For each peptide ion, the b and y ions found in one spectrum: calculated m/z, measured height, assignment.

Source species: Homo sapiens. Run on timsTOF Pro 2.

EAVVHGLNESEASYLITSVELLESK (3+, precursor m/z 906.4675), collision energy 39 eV
[452.7529, 8] [y8^2]
[593.3042, 61] [b6]
[662.3124, 85] [b13^2]
[718.3981, 19] [y6]
[800.3861, 69] [b15^2]
[817.4666, 100] [y7]
[856.9282, 77] [b16^2]
[904.4986, 56] [y8]
[907.4520, 51] [b17^2]
[1005.5463, 18] [y9]
[1118.6304, 38] [y10]
[1231.7144, 50] [y11]

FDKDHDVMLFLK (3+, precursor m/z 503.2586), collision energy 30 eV
[260.1969, 44] [y2]
[263.1026, 33] [b2]
[379.6588, 100] [b6^2]
[407.2653, 47] [y3]
[429.1931, 64] [b7^2]
[494.7133, 37] [b8^2]
[501.7757, 39] [y8^2]
[520.3494, 56] [y4]
[551.2553, 33] [b9^2]
[559.2892, 49] [y9^2]
[623.3367, 56] [y10^2]
[624.7896, 61] [b10^2]
[643.2834, 32] [b5]
[651.3898, 30] [y5]
[680.8501, 44] [y11^2]
[681.3315, 83] [b11^2]
[750.4583, 30] [y6]
[758.3104, 28] [b6]
[857.3788, 9] [b7]
[865.4852, 27] [y7]
[988.4193, 20] [b8]
[1002.5441, 22] [y8]
[1101.5034, 36] [b9]
[1117.5710, 45] [y9]
[1248.5718, 21] [b10]

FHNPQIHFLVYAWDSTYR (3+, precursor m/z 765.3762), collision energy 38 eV
[285.1346, 28] [b2]
[321.1481, 16] [y5^2]
[399.1775, 71] [b3]
[437.7196, 100] [b7^2]
[439.2299, 16] [y3]
[511.2538, 26] [b8^2]
[526.2620, 14] [y4]
[567.7958, 20] [b9^2]
[617.3300, 25] [b10^2]
[624.2889, 17] [b5]
[637.3142, 14] [y10^2]
[641.2889, 49] [y5]
[698.8617, 31] [b11^2]
[710.8484, 29] [y11^2]
[734.3802, 22] [b12^2]
[737.3729, 47] [b6]
[779.3779, 19] [y12^2]
[827.3682, 18] [y6]
[827.4199, 24] [b13^2]
[874.4318, 13] [b7]
[884.9333, 12] [b14^2]
[898.4053, 42] [y7]
[928.4494, 12] [b15^2]
[948.4756, 25] [y15^2]
[1005.4971, 21] [y16^2]
[1061.4686, 41] [y8]
[1074.0265, 23] [y17^2]
[1134.5844, 11] [b9]
[1160.5371, 39] [y9]
[1273.6212, 2] [y10]
[1396.7161, 14] [b11]
[1420.6896, 14] [y11]

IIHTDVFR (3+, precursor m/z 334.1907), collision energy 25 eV
[387.6983, 100] [y6^2]
[421.2558, 47] [y3]
[536.2827, 60] [y4]
[637.3304, 40] [y5]
[774.3893, 59] [y6]

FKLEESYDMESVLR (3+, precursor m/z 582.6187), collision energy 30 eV
[288.2030, 45] [y2]
[324.1736, 5] [b5^2]
[387.2714, 45] [y3]
[389.2547, 56] [b3]
[449.2213, 46] [b7^2]
[474.3035, 56] [y4]
[506.7347, 42] [b8^2]
[506.7420, 52] [y8^2]
[518.2973, 31] [b4]
[603.3461, 100] [y5]
[614.7794, 40] [y10^2]
[647.3399, 28] [b5]
[680.2923, 44] [b11^2]
[734.3719, 84] [b6]
[734.3865, 49] [y6]
[849.4135, 53] [y7]
[897.4352, 13] [b7]
[1012.4622, 43] [b8]
[1012.4768, 63] [y8]
[1099.5088, 25] [y9]
[1143.5027, 45] [b9]
[1228.5514, 25] [y10]

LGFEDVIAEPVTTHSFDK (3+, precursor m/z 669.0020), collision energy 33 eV
[318.1812, 79] [b3]
[447.2238, 55] [b4]
[516.2615, 76] [y9^2]
[562.2507, 85] [b5]
[580.7828, 58] [y10^2]
[616.3013, 83] [y11^2]
[633.2991, 29] [y5]
[661.3192, 35] [b6]
[672.8433, 70] [y12^2]
[734.3468, 49] [y6]
[774.4033, 44] [b7]
[779.8910, 81] [y14^2]
[835.3945, 30] [y7]
[844.4123, 100] [y15^2]
[845.4404, 38] [b8]
[917.9465, 41] [y16^2]
[934.4629, 34] [y8]
[946.4573, 61] [y17^2]
[974.4829, 50] [b9]
[1031.5156, 69] [y9]
[1160.5582, 65] [y10]
[1231.5953, 42] [y11]

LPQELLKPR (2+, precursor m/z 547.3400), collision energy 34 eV
[272.1717, 82] [y2]
[339.2027, 100] [b3]
[400.2667, 69] [y3]
[468.2453, 54] [b4]
[513.3508, 66] [y4]
[581.3293, 48] [b5]
[626.4348, 30] [y5]
[694.4134, 54] [b6]
[755.4774, 62] [y6]
[822.5084, 41] [b7]
[883.5359, 53] [y7]
[919.5612, 32] [b8]
[980.5887, 50] [y8]